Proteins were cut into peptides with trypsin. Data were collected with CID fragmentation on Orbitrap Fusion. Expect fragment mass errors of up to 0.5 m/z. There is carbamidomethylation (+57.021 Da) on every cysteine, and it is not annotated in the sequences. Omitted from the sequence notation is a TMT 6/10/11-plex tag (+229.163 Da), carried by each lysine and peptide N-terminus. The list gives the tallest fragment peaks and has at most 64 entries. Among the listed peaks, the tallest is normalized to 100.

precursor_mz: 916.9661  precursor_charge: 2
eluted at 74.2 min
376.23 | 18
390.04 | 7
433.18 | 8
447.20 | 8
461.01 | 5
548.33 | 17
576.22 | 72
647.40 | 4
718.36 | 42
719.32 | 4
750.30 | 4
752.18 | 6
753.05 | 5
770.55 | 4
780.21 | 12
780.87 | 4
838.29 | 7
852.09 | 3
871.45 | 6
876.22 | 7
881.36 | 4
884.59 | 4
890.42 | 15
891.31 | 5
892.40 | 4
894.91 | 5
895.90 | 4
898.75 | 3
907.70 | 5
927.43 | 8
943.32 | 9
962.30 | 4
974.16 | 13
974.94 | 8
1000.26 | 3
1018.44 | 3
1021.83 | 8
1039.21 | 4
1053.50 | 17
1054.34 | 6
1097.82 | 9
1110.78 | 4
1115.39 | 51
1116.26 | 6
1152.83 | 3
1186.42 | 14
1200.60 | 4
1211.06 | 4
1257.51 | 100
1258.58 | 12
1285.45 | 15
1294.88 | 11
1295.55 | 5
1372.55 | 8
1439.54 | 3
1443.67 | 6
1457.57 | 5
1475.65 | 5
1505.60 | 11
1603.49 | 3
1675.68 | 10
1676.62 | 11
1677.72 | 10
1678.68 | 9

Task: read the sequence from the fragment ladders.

Precursor m/z 916.9661, charge 2+, neutral mass 1831.918 Da.

y series, read from the C-terminus, starting from water plus a proton (19.018):
y1 376.23: +357.21 = K(+229.16)
y2 447.20: +70.97 = A
y3 548.33: +101.13 = T
y4 647.40: +99.07 = V
y5 718.36: +70.96 = A
y7 890.42: +172.06 = a mass that would fit A + T, or D + G
y8 1053.50: +163.08 = Y
y9 1200.60: +147.10 = F
y10 1257.51: +56.91 = G
y11 1372.55: +115.04 = D
y12 1443.67: +71.12 = A
What is left from the last y ion to MH+: 389.25 = C(+57.02) with the terminal +229.16

b series from the N-terminal end, starting value H+ (1.007):
b1 390.04: +389.03 = C(+57.02) with the terminal +229.16
b2 461.01: +70.97 = A
b3 576.22: +115.21 = D
b5 780.21: +203.99 = a mass that would fit F + G, or G + M(+15.99)
b6 943.32: +163.11 = Y
b7 1000.26: +56.94 = G
b8 1115.39: +115.13 = D
b9 1186.42: +71.03 = A
b10 1285.45: +99.03 = V
b12 1457.57: +172.12 = a mass that would fit A + T, or D + G
Going from the last b ion to the whole peptide (MH+ minus water): 357.34 = K(+229.16)

The peptide comes out as CADGFYGDAVTAK, calculated mass 1831.918 Da.

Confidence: 0.99
Annotated peaks: y1 at 376.23, y2 at 447.20, y3 at 548.33, y4 at 647.40, y5 at 718.36, y7 at 890.42, y8 at 1053.50, y9 at 1200.60, y10 at 1257.51, y11 at 1372.55, y12 at 1443.67, b1 at 390.04, b2 at 461.01, b3 at 576.22, b5 at 780.21, b6 at 943.32, b7 at 1000.26, b8 at 1115.39, b9 at 1186.42, b10 at 1285.45, b12 at 1457.57, b12-18 at 1439.54, a2 at 433.18, a5 at 752.18, y5 isotope at 719.32, y7 isotope at 891.31, y8 isotope at 1054.34, b8 isotope at 1116.26, y10 isotope at 1258.58